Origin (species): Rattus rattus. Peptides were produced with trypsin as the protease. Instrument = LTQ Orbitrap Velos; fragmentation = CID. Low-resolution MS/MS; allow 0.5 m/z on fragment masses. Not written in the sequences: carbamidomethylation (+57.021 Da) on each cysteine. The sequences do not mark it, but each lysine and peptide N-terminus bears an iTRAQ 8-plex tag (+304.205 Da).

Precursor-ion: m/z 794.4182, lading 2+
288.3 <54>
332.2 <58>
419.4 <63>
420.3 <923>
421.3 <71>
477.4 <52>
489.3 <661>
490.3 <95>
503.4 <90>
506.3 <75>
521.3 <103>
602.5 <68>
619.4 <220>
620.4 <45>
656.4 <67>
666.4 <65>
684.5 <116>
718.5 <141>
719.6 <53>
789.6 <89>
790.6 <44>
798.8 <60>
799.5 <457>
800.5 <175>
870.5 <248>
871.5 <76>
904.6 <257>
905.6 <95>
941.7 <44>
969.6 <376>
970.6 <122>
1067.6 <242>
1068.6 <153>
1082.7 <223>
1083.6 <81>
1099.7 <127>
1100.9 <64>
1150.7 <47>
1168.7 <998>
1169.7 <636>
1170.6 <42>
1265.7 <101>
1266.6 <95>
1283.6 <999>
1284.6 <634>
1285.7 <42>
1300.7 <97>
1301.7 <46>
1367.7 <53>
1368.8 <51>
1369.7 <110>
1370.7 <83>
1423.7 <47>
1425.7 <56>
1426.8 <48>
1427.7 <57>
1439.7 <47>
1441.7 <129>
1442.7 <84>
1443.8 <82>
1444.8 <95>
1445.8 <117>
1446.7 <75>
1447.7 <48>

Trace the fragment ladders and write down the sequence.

The precursor is at m/z 794.4182, its charge is 2+, and its neutral mass is 1586.822 Da.

y ladder, starting at 19.018 for water plus a proton, read from the C-terminus:
y2 288.3: +269.3 = a gap, perhaps L/I + R
y ion 506.3: +218.0 = a gap, perhaps A + F, or A + M(+15.99), or M + S
y ion 619.4: +113.1 = L/I
y ion 718.5: +99.1 = V
y ion 789.6: +71.1 = A
y ion 904.6: +115.0 = D
y ion 1067.6: +163.0 = Y
y ion 1168.7: +101.1 = T
The gap from the last y ion to the whole peptide (MH+) is 419.1, which corresponds to D with the terminal +304.21

b ladder, starting at 1.007 for a proton, read from the N-terminus:
b1 420.3: +419.3 = D with the terminal +304.21
b2 521.3: +101.0 = T
b3 684.5: +163.2 = Y
b4 799.5: +115.0 = D
b5 870.5: +71.0 = A
b6 969.6: +99.1 = V
b7 1082.7: +113.1 = L/I
b ion 1300.7: +218.0 = a gap, perhaps A + F, or A + M(+15.99), or M + S
Between the last b ion and the whole peptide (MH+ - H2O): 269.1 = a gap, perhaps L/I + R

Putting the steps together: DTYDAVL<gap 218.0><gap 269.3>. This is not a full sequence. Mass does not tell L from I, so L stands for either.

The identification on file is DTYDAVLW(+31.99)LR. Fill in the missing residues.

218.0: W(+31.99), 218.069 by calculation
269.3: LR, 269.185 by calculation
The peptide's calculated mass is 1586.825 Da.

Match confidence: probable, 90%
Peak assignments: 1168.7 y9, 420.3 b1, 489.3 y3-NH3, 1169.7 y9 isotope, 799.5 b4, 969.6 b6, 904.6 y7, 870.5 b5, 1067.6 y8, 1082.7 b7, 619.4 y4, 800.5 b4 isotope, 1068.6 y8 isotope, 718.5 y5, 970.6 b6 isotope, 684.5 b3, 521.3 b2, 1300.7 b8, 490.3 y3-NH3 isotope, 905.6 y7 isotope, 503.4 b2-H2O, 789.6 y6, 1083.6 b7 isotope, 871.5 b5 isotope, 506.3 y3, 421.3 b1 isotope, 602.5 y4-NH3, 656.4 a3, 666.4 b3-H2O, 288.3 y2, 719.6 y5 isotope, 1150.7 y9-H2O, 1301.7 b8 isotope, 620.4 y4 isotope, 941.7 a6, 790.6 y6 isotope